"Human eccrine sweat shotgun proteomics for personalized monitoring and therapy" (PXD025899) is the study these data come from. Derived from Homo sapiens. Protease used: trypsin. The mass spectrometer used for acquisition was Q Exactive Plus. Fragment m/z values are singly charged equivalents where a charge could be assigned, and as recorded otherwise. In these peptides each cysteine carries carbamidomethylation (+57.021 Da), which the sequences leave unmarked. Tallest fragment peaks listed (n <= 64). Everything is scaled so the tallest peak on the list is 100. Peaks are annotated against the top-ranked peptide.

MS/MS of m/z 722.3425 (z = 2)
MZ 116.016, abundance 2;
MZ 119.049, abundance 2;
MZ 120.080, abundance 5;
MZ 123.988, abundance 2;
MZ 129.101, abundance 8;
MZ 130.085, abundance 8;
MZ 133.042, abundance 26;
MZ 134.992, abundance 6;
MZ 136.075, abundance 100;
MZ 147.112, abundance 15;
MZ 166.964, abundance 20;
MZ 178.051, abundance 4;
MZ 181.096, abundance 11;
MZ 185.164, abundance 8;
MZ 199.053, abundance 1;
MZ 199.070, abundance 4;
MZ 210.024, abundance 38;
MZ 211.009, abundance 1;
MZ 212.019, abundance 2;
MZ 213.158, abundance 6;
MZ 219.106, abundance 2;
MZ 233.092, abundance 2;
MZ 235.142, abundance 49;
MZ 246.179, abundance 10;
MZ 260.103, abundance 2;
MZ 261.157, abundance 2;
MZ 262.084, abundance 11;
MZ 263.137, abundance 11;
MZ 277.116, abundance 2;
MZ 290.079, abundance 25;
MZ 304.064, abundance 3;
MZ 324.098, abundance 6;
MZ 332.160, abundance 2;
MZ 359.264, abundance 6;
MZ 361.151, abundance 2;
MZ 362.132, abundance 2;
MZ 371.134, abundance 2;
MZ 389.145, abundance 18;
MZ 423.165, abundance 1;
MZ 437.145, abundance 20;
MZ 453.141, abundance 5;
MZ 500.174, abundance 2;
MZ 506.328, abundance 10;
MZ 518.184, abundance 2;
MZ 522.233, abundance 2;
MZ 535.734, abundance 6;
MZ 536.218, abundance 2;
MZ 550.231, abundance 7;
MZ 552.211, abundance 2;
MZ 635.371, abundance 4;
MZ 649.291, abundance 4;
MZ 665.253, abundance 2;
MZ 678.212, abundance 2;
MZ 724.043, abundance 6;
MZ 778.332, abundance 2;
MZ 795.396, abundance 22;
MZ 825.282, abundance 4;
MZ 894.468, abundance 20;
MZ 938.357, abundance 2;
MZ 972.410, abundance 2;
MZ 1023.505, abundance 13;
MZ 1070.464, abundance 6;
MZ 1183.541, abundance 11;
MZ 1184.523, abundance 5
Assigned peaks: y1 147.11; y4 550.23; y5 649.29; b2 263.14; b6 795.40; b7 894.47; y1-H2O 129.10; y1-NH3 130.09; a2 235.14; Imm-F 120.08; Imm-C(cam) 133.04; Imm-Y 136.08
Top hit: VYKPCFVCQDK (0.90)
Mods: only the fixed ones
Theoretical neutral mass: 1442.6686 Da
Precursor error: +1.2 ppm
Share of listed intensity explained: 47%
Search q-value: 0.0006
Species: Homo sapiens